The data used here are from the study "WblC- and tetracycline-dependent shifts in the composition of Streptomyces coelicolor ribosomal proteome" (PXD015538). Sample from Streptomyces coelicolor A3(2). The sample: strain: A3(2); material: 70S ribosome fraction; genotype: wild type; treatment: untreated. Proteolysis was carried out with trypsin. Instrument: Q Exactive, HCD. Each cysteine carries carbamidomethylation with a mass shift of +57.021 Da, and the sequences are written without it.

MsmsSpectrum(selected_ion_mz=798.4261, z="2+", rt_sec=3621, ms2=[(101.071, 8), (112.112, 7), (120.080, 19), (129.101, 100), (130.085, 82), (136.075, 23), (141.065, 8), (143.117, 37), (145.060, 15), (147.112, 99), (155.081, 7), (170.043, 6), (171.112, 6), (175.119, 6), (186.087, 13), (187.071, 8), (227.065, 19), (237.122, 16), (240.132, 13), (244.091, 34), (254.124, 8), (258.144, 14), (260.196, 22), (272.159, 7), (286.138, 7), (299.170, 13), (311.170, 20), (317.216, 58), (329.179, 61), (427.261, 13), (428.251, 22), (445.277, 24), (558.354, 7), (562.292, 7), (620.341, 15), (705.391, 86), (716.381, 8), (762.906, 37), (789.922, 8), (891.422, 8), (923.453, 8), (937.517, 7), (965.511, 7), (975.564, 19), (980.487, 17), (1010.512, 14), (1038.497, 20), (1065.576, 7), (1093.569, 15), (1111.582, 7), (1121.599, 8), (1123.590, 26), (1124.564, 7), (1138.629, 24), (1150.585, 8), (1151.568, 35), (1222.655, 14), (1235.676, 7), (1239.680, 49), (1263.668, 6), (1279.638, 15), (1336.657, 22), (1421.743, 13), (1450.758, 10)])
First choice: AN[Deamidated]GITYNRFIQGLK [99%]
Molecular formula: C72H114N20O21; Calculated monoisotopic mass: 1594.8467 Da; Precursor error: -5.7 ppm; Backbone bonds with an ion: 12 of 13; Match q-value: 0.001; Order taken from the database: N7-R8
Identified fragments:
- 147.112: y1
- 260.196: y2
- 317.216: y3
- 445.277: y4
- 558.354: y5
- 975.564: y8
- 1138.629: y9
- 1239.680: y10
- 620.341: y10 2+
- 705.391: y12 2+
- 762.906: y13 2+
- 187.071: b2
- 244.091: b3
- 891.422: b8
- 1038.497: b9
- 1151.568: b10
- 1279.638: b11
- 1336.657: b12
- 129.101: y1-H2O
- 130.085: y1-NH3
- 427.261: y4-H2O
- 428.251: y4-NH3
- 1121.599: y9-NH3
- 1222.655: y10-NH3
- 170.043: b2-NH3
- 227.065: b3-NH3
- 789.922: prec-NH3 2+
- 143.117: GI-CO internal
- 171.112: GI internal
- 186.087: QG internal
- 272.159: GIT internal
- 286.138: N[Deamidated]GI internal
- 299.170: IQG internal
- 101.071: Imm-Q
- 120.080: Imm-F
- 136.075: Imm-Y